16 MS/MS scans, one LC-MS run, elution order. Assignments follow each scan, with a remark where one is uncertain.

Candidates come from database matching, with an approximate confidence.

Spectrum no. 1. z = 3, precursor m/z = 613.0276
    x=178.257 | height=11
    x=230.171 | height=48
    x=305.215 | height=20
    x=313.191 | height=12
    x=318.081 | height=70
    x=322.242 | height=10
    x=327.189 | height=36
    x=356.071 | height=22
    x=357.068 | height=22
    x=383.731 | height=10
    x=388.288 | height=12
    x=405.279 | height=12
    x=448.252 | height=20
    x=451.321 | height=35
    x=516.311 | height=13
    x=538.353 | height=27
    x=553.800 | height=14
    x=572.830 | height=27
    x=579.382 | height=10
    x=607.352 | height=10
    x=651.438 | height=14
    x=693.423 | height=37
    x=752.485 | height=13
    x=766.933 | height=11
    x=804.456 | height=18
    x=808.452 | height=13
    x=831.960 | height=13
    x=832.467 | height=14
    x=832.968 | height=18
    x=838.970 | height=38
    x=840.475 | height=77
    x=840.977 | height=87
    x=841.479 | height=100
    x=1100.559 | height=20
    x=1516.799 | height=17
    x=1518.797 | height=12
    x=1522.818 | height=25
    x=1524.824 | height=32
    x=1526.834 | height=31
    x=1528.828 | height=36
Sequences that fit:
* [TMTpro]-K[TMTpro]YEDNQK[TMTpro]	0.90
Calculated monoisotopic mass: 1836.0563 Da | Intensity explained: 16% | Backbone bonds with an ion: 5 of 6 | Protein match: Laminin subunit beta-1 (Lamb1, P02469) | Position in protein: 1746-1752 | Neutral mass: 1836.061 Da | Order taken from the database: Y2-E3
Ions assigned: 693.423 is y3; 451.321 is y1; 572.830 is b4^2; 1100.559 is y6; 305.215 is cleaved tag; 808.452 is y4; 579.382 is y2; 607.352 is precursor-17^3

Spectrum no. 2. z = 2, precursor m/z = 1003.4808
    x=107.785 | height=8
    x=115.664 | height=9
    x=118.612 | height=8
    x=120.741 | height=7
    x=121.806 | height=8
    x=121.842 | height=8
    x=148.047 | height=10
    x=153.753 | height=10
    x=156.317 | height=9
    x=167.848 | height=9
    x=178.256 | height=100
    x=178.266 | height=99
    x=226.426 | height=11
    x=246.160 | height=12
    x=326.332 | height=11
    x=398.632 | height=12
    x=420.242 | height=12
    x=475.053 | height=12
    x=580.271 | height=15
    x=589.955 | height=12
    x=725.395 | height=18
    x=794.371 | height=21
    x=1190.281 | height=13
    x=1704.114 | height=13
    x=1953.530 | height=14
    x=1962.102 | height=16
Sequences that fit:
* [TMTpro]-DC[Carbamidomethyl]VDGSDEVNC[Carbamidomethyl]K[TMTpro]	0.90
Calculated monoisotopic mass: 2004.9378 Da | Intensity explained: 14% | Backbone bonds with an ion: 4 of 11 | Protein match: Very low-density lipoprotein receptor (Vldlr, P98156) | Position in protein: 302-313 | Neutral mass: 2004.947 Da | Order taken from the database: V3-D4, G5-V9, N10-K12
Ions assigned: 794.371 is b4; 725.395 is y3; 580.271 is b2; 420.242 is b1

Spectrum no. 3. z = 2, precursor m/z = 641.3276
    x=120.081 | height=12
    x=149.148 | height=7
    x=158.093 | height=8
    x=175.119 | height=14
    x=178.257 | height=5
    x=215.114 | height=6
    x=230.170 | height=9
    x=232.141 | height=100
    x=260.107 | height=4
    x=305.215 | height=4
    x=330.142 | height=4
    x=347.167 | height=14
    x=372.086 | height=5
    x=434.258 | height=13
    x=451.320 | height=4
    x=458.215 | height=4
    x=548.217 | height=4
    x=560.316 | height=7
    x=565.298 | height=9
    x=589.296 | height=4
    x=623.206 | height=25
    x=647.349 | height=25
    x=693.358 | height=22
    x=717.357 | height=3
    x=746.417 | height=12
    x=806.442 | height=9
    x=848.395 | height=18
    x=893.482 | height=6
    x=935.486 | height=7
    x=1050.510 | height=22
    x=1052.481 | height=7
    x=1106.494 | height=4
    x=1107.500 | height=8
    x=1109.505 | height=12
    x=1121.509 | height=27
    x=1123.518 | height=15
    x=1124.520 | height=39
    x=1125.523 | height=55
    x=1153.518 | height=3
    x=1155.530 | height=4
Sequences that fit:
* [TMTpro]-EMQLEDGR	0.99
Calculated monoisotopic mass: 1280.6355 Da | Intensity explained: 47% | Backbone bonds with an ion: 7 of 7 | Protein match: von Willebrand factor A domain-containing protein 8 (Vwa8, Q8CC88) | Position in protein: 196-203 | Neutral mass: 1280.641 Da | Order taken from the database: none
Ions assigned: 232.141 is y2; 693.358 is b3; 1050.510 is b6; 848.395 is y7; 347.167 is y3; 175.119 is y1; 434.258 is b1; 565.298 is b2; 806.442 is b4; 158.093 is y1-17; 935.486 is b5; 215.114 is y2-17; 589.296 is y5; 330.142 is y3-17; 260.107 is int MQ; 305.215 is cleaved tag; 717.357 is y6

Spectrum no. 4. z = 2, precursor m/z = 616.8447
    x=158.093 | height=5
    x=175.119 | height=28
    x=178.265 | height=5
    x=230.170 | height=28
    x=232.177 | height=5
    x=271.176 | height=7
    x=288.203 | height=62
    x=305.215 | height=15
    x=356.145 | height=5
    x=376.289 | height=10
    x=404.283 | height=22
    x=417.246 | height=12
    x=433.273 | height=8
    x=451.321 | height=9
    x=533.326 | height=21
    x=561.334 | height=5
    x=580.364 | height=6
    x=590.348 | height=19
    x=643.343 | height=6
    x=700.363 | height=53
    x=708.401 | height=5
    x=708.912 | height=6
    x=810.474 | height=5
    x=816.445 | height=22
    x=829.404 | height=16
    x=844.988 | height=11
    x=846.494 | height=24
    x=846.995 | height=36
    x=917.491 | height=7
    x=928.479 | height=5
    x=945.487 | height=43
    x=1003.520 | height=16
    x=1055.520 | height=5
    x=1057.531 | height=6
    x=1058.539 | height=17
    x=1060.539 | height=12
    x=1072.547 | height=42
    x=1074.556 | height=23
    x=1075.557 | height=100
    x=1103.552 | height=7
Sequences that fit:
* [TMTpro]-VEGPEEIR	0.99
Calculated monoisotopic mass: 1231.6733 Da | Intensity explained: 48% | Backbone bonds with an ion: 6 of 7 | Protein match: Citramalyl-CoA lyase, mitochondrial (Clybl, Q8R4N0) | Position in protein: 136-143 | Neutral mass: 1231.675 Da | Order taken from the database: P4-E5
Ions assigned: 288.203 is y2; 700.363 is y6; 945.487 is b6; 175.119 is y1; 816.445 is b5; 404.283 is b1; 533.326 is b2; 590.348 is b3; 829.404 is y7; 305.215 is cleaved tag; 417.246 is y3; 376.289 is a1; 271.176 is y2-17; 917.491 is a6; 643.343 is y5; 356.145 is int PEE; 158.093 is y1-17

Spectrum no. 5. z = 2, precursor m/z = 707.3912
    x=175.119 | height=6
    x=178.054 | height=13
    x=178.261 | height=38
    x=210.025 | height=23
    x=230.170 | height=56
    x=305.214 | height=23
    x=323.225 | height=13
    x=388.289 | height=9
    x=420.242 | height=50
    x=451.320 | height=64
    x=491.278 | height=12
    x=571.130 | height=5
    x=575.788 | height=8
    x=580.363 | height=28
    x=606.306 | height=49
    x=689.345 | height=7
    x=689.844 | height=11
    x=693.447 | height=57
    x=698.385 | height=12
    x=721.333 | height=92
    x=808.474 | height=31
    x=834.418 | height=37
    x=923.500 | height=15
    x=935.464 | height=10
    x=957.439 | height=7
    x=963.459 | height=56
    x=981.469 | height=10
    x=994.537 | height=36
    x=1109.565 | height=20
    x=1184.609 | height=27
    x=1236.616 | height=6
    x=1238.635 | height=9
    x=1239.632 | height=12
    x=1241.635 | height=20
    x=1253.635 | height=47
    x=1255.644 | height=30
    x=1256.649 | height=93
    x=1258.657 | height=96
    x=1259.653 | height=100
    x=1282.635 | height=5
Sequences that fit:
* [TMTpro]-DADDLEK[TMTpro]	0.99
Calculated monoisotopic mass: 1412.7644 Da | Intensity explained: 46% | Backbone bonds with an ion: 6 of 6 | Protein match: Spectrin alpha chain, erythrocytic 1 (Spta1, P08032) | Position in protein: 60-66 | Neutral mass: 1412.768 Da | Order taken from the database: none
Ions assigned: 721.333 is b4; 451.320 is y1; 693.447 is y3; 963.459 is b6; 420.242 is b1; 606.306 is b3; 834.418 is b5; 994.537 is y6; 808.474 is y4; 580.363 is y2; 305.214 is cleaved tag; 923.500 is y5; 698.385 is precursor-18^2; 491.278 is b2; 935.464 is a6

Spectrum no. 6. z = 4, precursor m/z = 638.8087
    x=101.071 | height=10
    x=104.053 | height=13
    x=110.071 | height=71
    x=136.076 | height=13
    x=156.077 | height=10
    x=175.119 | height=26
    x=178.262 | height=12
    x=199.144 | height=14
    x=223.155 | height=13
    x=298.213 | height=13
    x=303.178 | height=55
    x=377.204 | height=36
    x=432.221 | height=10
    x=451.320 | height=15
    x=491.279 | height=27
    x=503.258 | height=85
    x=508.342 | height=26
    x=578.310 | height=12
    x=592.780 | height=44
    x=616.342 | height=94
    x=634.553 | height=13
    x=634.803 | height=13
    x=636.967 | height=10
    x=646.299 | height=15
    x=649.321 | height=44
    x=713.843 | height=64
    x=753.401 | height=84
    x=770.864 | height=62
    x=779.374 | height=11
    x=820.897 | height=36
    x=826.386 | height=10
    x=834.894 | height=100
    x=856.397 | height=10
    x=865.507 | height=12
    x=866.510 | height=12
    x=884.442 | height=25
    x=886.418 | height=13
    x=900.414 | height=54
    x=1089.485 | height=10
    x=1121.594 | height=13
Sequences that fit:
* [TMTpro]-ADSYDRGDLENQMHIAEQR	0.99
Calculated monoisotopic mass: 2551.2046 Da | Intensity explained: 82% | Backbone bonds with an ion: 14 of 18 | Protein match: E3 ubiquitin-protein ligase ARIH2 (Arih2, Q9Z1K6) | Position in protein: 463-481 | Neutral mass: 2551.206 Da | Order taken from the database: A1-D2, Y4-D5, R6-D8
Ions assigned: 834.894 is b12^2; 616.342 is y5; 503.258 is y4; 753.401 is y6; 110.071 is Imm-H; 713.843 is b10^2; 770.864 is b11^2; 303.178 is y2; 900.414 is b13^2; 592.780 is b8^2; 649.321 is b9^2; 377.204 is y6^2; 491.279 is b2; 175.119 is y1; 884.442 is y7; 646.299 is b14^3; 634.803 is precursor-17^4 iso1; 634.553 is precursor-17^4; 136.076 is Imm-Y; 104.053 is Imm-M; 578.310 is b3; 101.071 is Imm-Q; 856.397 is b5; 432.221 is y3; 826.386 is b12-17^2

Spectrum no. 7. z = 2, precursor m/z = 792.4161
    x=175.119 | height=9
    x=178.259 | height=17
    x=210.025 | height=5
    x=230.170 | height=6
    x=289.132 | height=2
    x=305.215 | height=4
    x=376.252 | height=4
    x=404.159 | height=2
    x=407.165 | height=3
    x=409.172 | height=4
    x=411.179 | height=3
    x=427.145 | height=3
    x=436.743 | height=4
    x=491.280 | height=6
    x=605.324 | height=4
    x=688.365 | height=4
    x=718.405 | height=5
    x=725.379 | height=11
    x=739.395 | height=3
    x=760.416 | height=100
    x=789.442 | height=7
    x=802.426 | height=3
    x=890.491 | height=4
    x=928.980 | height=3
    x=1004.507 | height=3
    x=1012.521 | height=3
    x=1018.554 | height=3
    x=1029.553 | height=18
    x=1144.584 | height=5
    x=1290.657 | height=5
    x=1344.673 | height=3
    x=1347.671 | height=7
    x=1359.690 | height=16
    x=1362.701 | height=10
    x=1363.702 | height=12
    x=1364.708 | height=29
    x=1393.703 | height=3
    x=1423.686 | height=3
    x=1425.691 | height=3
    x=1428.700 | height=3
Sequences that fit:
* [TMTpro]-ADNLATQM[Oxidation]LMR	0.80
* [TMTpro]-ADNLATQMLM[Oxidation]R	0.05
Same sequence; the site is what is uncertain.
Protein match: Sarcalumenin (Srl, Q7TQ48) | Position in protein: 256-266 | Neutral mass: 1582.818 Da
Ions assigned (best match): 760.416 is precursor-64^2; 1029.553 is y9-64; 175.119 is y1; 789.442 is b5; 491.280 is b2; 718.405 is b4; 1144.584 is y10-64; 890.491 is b6; 605.324 is b3; 376.252 is b1; 305.215 is cleaved tag; 802.426 is y7-64; 1018.554 is b7; 289.132 is y2-17

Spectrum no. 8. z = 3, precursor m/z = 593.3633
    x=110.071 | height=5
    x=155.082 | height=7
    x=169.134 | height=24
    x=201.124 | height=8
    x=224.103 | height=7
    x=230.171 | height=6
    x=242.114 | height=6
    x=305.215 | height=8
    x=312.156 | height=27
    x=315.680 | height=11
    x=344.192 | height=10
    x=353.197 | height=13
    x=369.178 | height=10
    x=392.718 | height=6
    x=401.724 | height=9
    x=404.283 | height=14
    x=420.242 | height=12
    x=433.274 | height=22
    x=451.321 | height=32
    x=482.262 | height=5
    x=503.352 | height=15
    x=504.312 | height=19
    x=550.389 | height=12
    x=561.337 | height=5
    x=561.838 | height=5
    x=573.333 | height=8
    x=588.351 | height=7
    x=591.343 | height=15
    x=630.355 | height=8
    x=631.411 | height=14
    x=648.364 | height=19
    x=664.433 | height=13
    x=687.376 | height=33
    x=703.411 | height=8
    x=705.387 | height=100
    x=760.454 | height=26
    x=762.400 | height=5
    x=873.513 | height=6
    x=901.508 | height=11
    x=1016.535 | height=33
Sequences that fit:
* [TMTpro]-VVQEPGSLNVK[TMTpro]	0.99
Calculated monoisotopic mass: 1777.0595 Da | Intensity explained: 24% | Backbone bonds with an ion: 7 of 10 | Neutral mass: 1777.068 Da | Order taken from the database: P5-L8
Ions assigned: 451.321 is y1; 760.454 is b4; 503.352 is b2; 404.283 is b1; 631.411 is b3; 664.433 is y3; 550.389 is y2; 305.215 is cleaved tag; 224.103 is int PGS-18; 242.114 is int PGS

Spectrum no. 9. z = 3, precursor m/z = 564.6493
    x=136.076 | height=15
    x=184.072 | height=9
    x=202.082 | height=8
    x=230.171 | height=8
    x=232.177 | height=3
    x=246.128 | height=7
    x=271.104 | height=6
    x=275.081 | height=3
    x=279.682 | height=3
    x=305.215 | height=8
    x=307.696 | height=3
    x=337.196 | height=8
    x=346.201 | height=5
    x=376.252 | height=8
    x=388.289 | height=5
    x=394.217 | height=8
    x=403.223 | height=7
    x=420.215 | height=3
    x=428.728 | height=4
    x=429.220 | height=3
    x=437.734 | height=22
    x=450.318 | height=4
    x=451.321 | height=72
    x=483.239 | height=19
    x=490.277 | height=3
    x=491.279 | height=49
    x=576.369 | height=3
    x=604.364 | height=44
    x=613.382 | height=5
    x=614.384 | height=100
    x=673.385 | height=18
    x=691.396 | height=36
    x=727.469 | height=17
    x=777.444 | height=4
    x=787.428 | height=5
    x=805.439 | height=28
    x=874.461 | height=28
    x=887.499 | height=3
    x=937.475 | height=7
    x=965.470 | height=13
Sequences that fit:
* [TMTpro]-ADLSNC[Carbamidomethyl]LYK[TMTpro]	0.99
Calculated monoisotopic mass: 1690.9209 Da | Intensity explained: 75% | Backbone bonds with an ion: 8 of 8 | Protein match: Nebulette (Nebl, Q0II04) | Position in protein: 95-103 | Neutral mass: 1690.926 Da | Order taken from the database: none
Ions assigned: 614.384 is y2; 451.321 is y1; 491.279 is b2; 604.364 is b3; 691.396 is b4; 805.439 is b5; 673.385 is b4-18; 727.469 is y3; 136.076 is Imm-Y; 965.470 is b6; 184.072 is int SN-18; 202.082 is int SN; 376.252 is b1; 305.215 is cleaved tag; 937.475 is a6; 787.428 is b5-18; 777.444 is a5; 576.369 is a3; 275.081 is int NC[Carbamidomethyl]; 307.696 is y2^2; 887.499 is y4

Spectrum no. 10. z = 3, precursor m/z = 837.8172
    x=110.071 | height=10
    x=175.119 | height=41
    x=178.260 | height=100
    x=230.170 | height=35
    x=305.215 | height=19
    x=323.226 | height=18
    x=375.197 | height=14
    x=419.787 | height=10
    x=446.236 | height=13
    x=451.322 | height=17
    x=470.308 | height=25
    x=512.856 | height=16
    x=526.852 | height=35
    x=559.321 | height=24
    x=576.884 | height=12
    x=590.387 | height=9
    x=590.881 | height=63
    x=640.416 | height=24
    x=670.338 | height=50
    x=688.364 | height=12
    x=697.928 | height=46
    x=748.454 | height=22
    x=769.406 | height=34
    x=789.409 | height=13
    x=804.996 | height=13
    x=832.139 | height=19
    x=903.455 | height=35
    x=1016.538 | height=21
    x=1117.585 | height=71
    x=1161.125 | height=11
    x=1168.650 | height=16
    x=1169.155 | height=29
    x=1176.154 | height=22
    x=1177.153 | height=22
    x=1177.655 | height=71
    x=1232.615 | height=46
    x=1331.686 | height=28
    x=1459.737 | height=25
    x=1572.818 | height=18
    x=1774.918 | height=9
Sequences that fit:
* [TMTpro]-K[TMTpro]TTLQVDTLNTELAAER	0.99
Calculated monoisotopic mass: 2510.4201 Da | Intensity explained: 60% | Backbone bonds with an ion: 15 of 16 | Protein match: Myosin-10 (Myh10, Q61879) | Position in protein: 1761-1777 | Neutral mass: 2510.430 Da | Order taken from the database: A15-E16
Ions assigned: 1117.585 is y10; 590.881 is b5^2; 697.928 is b7^2; 1232.615 is y11; 175.119 is y1; 903.455 is y8; 526.852 is b4^2; 1169.155 is b16^2; 1331.686 is y12; 470.308 is b3^2; 1459.737 is y13; 640.416 is b6^2; 559.321 is y5; 748.454 is b8^2; 1016.538 is y9; 832.139 is precursor-17^3; 305.215 is cleaved tag; 1572.818 is y14; 375.197 is y3; 804.996 is b9^2; 789.409 is y7; 446.236 is y4; 688.364 is y6; 419.787 is b2^2; 1774.918 is y16

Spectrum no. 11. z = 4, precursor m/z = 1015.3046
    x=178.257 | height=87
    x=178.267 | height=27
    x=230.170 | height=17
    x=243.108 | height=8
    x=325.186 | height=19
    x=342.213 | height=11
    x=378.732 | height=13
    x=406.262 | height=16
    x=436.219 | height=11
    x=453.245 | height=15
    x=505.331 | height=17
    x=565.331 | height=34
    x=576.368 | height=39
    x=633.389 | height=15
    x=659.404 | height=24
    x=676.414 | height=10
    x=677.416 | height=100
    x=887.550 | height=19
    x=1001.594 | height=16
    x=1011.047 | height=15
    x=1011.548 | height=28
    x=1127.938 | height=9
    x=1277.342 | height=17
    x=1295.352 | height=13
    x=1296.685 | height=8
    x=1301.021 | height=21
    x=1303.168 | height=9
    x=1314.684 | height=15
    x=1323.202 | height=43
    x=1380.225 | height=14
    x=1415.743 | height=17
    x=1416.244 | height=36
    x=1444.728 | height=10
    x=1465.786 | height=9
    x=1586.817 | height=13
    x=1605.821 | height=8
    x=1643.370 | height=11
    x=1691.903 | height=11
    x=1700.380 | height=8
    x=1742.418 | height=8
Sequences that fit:
* [TMTpro]-TVATPLNQVANPNSAIFGGARPREEVVQK[TMTpro]EQE	0.90
Calculated monoisotopic mass: 4057.1842 Da | Intensity explained: 51% | Backbone bonds with an ion: 9 of 31 | Neutral mass: 4057.189 Da | Order taken from the database: P5-L6, Q8-V9, P12-E32
Ions assigned: 677.416 is b4; 1323.202 is y21^2; 576.368 is b3; 1416.244 is y23^2 iso1; 659.404 is b4-18; 325.186 is int PLN; 887.550 is b6; 505.331 is b2; 1415.743 is y23^2; 1001.594 is b7; 406.262 is b1; 453.245 is int PLNQ; 1011.047 is precursor-17^4; 1314.684 is y21-17^2; 1380.225 is y22^2; 1127.938 is y28^3; 243.108 is int NQ

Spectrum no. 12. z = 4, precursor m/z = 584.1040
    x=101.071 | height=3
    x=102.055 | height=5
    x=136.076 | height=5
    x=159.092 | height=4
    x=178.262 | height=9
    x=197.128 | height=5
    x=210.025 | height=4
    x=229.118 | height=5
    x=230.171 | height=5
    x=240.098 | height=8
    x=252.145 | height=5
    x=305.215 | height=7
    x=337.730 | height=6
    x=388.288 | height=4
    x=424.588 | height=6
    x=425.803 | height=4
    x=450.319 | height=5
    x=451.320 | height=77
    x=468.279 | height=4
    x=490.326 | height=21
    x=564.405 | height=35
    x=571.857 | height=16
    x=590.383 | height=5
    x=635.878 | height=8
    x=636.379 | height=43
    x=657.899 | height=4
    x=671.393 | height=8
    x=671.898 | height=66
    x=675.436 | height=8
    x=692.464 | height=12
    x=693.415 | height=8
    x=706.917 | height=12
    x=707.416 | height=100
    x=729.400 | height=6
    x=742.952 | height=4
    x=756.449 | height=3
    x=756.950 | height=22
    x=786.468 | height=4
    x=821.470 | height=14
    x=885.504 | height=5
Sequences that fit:
* [TMTpro]-LK[TMTpro]EYEAAVEQLK[TMTpro]	0.99
Calculated monoisotopic mass: 2332.3824 Da | Intensity explained: 78% | Backbone bonds with an ion: 10 of 11 | Protein match: ATPase family AAA domain-containing protein 3A (Atad3a, Q925I1) | Position in protein: 92-103 | Neutral mass: 2332.387 Da | Order taken from the database: L1-K2
Ions assigned: 707.416 is b7^2; 451.320 is y1; 671.898 is b6^2; 636.379 is b5^2; 564.405 is y2; 756.950 is b8^2; 490.326 is b3^2; 571.857 is b4^2; 821.470 is b9^2; 692.464 is y3; 675.436 is y3-17; 305.215 is cleaved tag; 136.076 is Imm-Y; 885.504 is b10^2; 229.118 is int VE; 102.055 is Imm-E; 425.803 is b2^2; 101.071 is Imm-Q

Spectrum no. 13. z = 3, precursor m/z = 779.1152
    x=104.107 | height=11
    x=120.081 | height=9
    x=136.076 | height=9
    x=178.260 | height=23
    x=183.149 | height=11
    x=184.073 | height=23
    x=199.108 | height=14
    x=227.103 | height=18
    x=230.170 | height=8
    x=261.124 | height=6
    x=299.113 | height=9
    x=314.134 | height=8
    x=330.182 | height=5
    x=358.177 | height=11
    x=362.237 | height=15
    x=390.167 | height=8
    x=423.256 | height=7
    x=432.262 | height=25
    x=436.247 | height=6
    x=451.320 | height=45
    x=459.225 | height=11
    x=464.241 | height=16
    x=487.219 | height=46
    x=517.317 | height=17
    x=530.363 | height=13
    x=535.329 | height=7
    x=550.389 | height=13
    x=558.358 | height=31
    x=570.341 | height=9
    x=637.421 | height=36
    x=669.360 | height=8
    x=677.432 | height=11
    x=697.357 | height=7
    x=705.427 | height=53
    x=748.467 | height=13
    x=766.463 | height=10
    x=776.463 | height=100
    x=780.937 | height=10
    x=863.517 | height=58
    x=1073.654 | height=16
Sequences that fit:
* [TMTpro]-GPVFAPPYEPLPESVK[TMTpro]	0.99
Calculated monoisotopic mass: 2334.3121 Da | Intensity explained: 77% | Backbone bonds with an ion: 10 of 15 | Protein match: DNA topoisomerase 1 (Top1, Q04750) | Position in protein: 226-241 | Neutral mass: 2334.324 Da | Order taken from the database: P2-V3, P6-E9, P10-L11
Ions assigned: 776.463 is b5; 863.517 is y5; 705.427 is b4; 487.219 is int PPYE; 451.320 is y1; 637.421 is y3; 558.358 is b3; 432.262 is y5^2; 227.103 is int EP; 1073.654 is y7; 362.237 is b1; 199.108 is int EP-28; 550.389 is y2; 530.363 is a3; 748.467 is a5; 677.432 is a4; 358.177 is int PPY; 766.463 is y4; 120.081 is Imm-F; 136.076 is Imm-Y; 390.167 is int PYE; 314.134 is int PES; 423.256 is y5-18^2; 697.357 is int PPYEPL; 261.124 is int PY

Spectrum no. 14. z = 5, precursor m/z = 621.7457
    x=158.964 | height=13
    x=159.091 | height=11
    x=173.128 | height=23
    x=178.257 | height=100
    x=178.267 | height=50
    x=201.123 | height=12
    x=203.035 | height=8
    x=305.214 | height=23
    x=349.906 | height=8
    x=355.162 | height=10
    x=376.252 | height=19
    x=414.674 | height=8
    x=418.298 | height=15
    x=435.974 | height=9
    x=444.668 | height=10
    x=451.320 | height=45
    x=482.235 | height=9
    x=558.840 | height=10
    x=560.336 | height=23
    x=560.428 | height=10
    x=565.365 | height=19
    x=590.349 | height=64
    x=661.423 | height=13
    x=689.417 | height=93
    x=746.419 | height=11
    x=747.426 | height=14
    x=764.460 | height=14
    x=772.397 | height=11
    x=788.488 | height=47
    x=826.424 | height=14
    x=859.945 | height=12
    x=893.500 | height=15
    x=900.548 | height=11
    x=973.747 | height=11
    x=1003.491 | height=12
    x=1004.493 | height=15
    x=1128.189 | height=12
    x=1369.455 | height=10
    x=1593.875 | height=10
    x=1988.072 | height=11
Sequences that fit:
* [TMTpro]-IGDVVLSIDGISAQGMTHLEAQNK[TMTpro]	0.90
Calculated monoisotopic mass: 3103.6833 Da | Intensity explained: 50% | Backbone bonds with an ion: 9 of 23 | Protein match: PDZ and LIM domain protein 5 (Pdlim5, Q8CI51) | Position in protein: 46-69 | Neutral mass: 3103.692 Da | Order taken from the database: G2-D3, L6-I11, S12-L19, A21-Q22
Ions assigned: 689.417 is b4; 590.349 is b3; 788.488 is b5; 451.320 is y1; 305.214 is cleaved tag; 173.128 is int LS-28; 565.365 is y2; 893.500 is y5; 418.298 is b1; 764.460 is y4; 747.426 is y4-17; 661.423 is a4; 201.123 is int LS; 859.945 is y13^2; 772.397 is y11-17^2

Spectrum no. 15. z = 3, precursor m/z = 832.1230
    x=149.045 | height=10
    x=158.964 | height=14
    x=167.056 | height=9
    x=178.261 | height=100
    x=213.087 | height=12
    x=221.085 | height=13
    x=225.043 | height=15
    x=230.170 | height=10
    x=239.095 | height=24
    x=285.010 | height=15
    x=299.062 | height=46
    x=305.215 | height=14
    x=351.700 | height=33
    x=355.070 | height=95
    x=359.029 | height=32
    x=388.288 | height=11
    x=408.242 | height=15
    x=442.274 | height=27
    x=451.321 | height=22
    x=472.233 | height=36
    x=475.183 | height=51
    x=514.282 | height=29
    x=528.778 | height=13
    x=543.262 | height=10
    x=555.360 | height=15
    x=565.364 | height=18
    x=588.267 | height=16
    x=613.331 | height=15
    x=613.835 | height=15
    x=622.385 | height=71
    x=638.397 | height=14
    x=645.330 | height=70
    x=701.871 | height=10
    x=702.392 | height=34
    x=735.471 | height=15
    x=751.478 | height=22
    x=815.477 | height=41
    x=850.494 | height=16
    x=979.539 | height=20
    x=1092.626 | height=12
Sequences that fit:
* [TMTpro]-HLM[Oxidation]LPDFDLLEDIGNK[TMTpro]	0.99
Calculated monoisotopic mass: 2493.3434 Da | Intensity explained: 54% | Backbone bonds with an ion: 13 of 15 | Protein match: X-ray repair cross-complementing protein 5 (Xrcc5, P27641) | Position in protein: 82-97 | Neutral mass: 2493.347 Da | Order taken from the database: P5-D6, F7-D8
Ions assigned: 622.385 is y3; 645.330 is b8^2; 475.183 is int PDFD; 815.477 is b4; 702.392 is b3; 351.700 is b3^2; 514.282 is b6^2; 442.274 is b1; 751.478 is b4-64; 451.321 is y1; 979.539 is y6; 565.364 is y2; 850.494 is y5; 588.267 is int PDFDL; 555.360 is b2; 735.471 is y4; 408.242 is b4^2; 305.215 is cleaved tag; 638.397 is b3-64; 1092.626 is y7; 213.087 is int PD; 701.871 is b9^2

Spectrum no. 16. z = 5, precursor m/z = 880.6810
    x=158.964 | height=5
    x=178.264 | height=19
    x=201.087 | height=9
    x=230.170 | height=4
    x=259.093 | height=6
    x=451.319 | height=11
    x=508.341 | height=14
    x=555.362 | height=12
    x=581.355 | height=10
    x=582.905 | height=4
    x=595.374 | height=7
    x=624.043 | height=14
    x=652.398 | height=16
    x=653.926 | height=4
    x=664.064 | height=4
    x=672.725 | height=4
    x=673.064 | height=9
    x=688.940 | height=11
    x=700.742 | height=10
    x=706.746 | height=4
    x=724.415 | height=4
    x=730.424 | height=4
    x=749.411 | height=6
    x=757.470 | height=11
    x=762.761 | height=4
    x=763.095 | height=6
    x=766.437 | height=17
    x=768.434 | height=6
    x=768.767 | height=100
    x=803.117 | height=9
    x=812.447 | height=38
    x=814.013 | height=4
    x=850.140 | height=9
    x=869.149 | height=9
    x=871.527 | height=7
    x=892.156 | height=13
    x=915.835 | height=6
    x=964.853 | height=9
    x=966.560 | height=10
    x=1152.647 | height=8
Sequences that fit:
* [TMTpro]-TIGTK[TMTpro]PVAHIDQFTADMLGSAELAEEVSLNGSGK[TMTpro]	0.99
Calculated monoisotopic mass: 4398.3563 Da | Intensity explained: 78% | Backbone bonds with an ion: 20 of 33 | Protein match: T-complex protein 1 subunit delta (Cct4, P80315) | Position in protein: 339-372 | Neutral mass: 4398.369 Da | Order taken from the database: T1-K5, P6-A8, S20-E22, L23-V27, S28-L29
Ions assigned: 768.767 is b16^3; 812.447 is b17^3; 766.437 is y5; 652.398 is y4; 508.341 is y2; 624.043 is b12^3; 555.362 is b5^2; 688.940 is b8^2; 757.470 is b9^2; 451.319 is y1; 581.355 is b11^3; 966.560 is y7; 201.087 is int AE; 850.140 is b18^3; 673.064 is b13^3; 869.149 is b19^3; 964.853 is b22^3; 1152.647 is b16^2; 595.374 is y3; 871.527 is b11^2; 749.411 is y5-17; 259.093 is int EE; 730.424 is b15^3; 814.013 is b10^2; 706.746 is b14^3

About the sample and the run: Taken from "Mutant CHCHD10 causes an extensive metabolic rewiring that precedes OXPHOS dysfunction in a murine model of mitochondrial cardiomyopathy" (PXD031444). Sample origin: Mus musculus. Sample details: material: heart. Proteins were cut into peptides with trypsin. Fragmentation was carried out by HCD, with Orbitrap Fusion Lumos as the instrument.